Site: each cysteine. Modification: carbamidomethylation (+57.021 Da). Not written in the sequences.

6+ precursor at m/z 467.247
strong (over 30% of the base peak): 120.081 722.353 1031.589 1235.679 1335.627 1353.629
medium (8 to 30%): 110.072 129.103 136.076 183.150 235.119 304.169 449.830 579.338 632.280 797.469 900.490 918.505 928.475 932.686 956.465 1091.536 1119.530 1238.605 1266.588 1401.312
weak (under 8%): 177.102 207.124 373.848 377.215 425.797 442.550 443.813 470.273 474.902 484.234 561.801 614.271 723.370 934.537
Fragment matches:
797.47 y6
934.54 y7 +H
1031.59 y8 +P
1235.68 y10 +GF
470.27 b4
304.17 b5 2+ +H
722.35 b6 +D
956.47 b8 +PH
1119.53 b9 +Y
373.85 b9 3+
1266.59 b10 +F
1353.63 b11 +S
484.23 b12 3+ +P
1335.63 b11-H2O
928.48 a8
1091.54 a9
1238.61 a10
207.12 internal PH-CO
235.12 internal PH
632.28 internal PHYFS
110.07 imm(H)
120.08 imm(F)
136.08 imm(Y)
Putative peptide: ARELHDPHYFSPIGFPHKRPHFL
Confidence: 99%
Theoretical neutral mass: 2797.4354 Da
Share of listed intensity explained: 80%
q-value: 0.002
Taxon: Mus musculus
Residues whose order the peaks leave open: A1-L4, P7-H8, G14-F15, K18-L23

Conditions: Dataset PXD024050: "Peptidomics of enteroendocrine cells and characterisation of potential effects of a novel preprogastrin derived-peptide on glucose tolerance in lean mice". Source species: Mus musculus. The peptides were not produced by a protease digestion step. MS instrument: Q Exactive.